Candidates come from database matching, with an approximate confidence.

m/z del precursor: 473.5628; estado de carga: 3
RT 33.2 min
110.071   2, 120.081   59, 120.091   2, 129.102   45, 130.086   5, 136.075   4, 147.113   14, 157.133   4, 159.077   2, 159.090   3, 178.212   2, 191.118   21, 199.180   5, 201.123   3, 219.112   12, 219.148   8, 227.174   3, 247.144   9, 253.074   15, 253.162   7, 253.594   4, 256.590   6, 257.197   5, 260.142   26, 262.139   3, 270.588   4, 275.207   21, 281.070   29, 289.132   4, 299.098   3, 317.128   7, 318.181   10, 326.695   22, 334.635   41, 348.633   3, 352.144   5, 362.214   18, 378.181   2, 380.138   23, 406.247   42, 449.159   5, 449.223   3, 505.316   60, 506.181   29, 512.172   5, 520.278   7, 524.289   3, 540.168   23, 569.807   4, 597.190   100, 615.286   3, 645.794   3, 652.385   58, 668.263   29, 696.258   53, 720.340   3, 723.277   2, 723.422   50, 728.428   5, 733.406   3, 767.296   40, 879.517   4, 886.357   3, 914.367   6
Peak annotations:
m/z 110.07: immonium H
m/z 120.08: immonium F
m/z 129.10: y1-H2O+
m/z 130.09: y1-NH3+
m/z 147.11: y1+
m/z 191.12: internal-AF-CO
m/z 219.11: internal-AF
m/z 219.15: internal-FV-CO
m/z 247.14: internal-FV
m/z 253.07: a2+
m/z 253.16: y4++
m/z 257.20: y2-H2O+
m/z 260.14: internal-MK
m/z 270.59: b4++
m/z 275.21: y2+
m/z 281.07: b2+
m/z 299.10: b5++
m/z 317.13: internal-VC[Carbamidomethyl]G
m/z 318.18: y5-NH3++
m/z 326.70: y5++
m/z 348.63: b6++
m/z 352.14: a3+
m/z 362.21: y6++
m/z 378.18: internal-FVM
m/z 380.14: b3+
m/z 406.25: y3+
m/z 449.22: internal-AFVM
m/z 505.32: y4+
m/z 512.17: a4+
m/z 520.28: y9++
m/z 540.17: b4+
m/z 569.81: y10++
m/z 597.19: b5+
m/z 652.39: y5+
m/z 668.26: a6+
m/z 696.26: b6+
m/z 723.42: y6+
m/z 767.30: b7+
m/z 879.52: y8+
m/z 886.36: a8+
m/z 914.37: b8+
Peptide call: C[Pyro-carbamidomethyl]HVC[Carbamidomethyl]GVAFVMKK
Chance of being right: 75%
Other possibilities: something unlisted (25%)
Neutral mass: 1417.667 Da

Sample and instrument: The sample: run type: standard; material: synthetic tryptic peptide pool. The mass spectrometer used was Orbitrap Fusion ETD, with HCD as the fragmentation method. No biological sample was used; the peptides were synthesised.